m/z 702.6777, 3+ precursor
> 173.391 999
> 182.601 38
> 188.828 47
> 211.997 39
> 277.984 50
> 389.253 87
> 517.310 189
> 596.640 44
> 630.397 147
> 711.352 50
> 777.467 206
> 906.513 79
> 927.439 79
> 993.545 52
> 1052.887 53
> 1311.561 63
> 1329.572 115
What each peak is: y(3) (389.25); y(4) (517.31); y(5) (630.40); y(6) (777.47); y(7) (906.51); y(8) (993.55); b(6) (711.35); b(8) (927.44); b(12) (1329.57); b(12)-H2O (1311.56)
Best match: DLTHMLTDADSEFLQITR
Assignment confidence: very likely
Modified residues: none
Precursor error: +0.6 ppm
Protein: [acyl-carrier-protein] S-malonyltransferase (baeC, A0A0D8FSJ5)
Protein positions: 39-56
Protein's organism: Ferrimicrobium acidiphilum

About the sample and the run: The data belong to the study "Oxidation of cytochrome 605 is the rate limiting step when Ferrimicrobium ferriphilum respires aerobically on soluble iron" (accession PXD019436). The sample derives from Ferrimicrobium acidiphilum DSM 19497. The sample: run type: fraction series; strain: DSM 19497; material: cells; fraction: basic reverse phase fraction 11. Protease: trypsin. Fragment spectra were generated by HCD and measured on Orbitrap Fusion.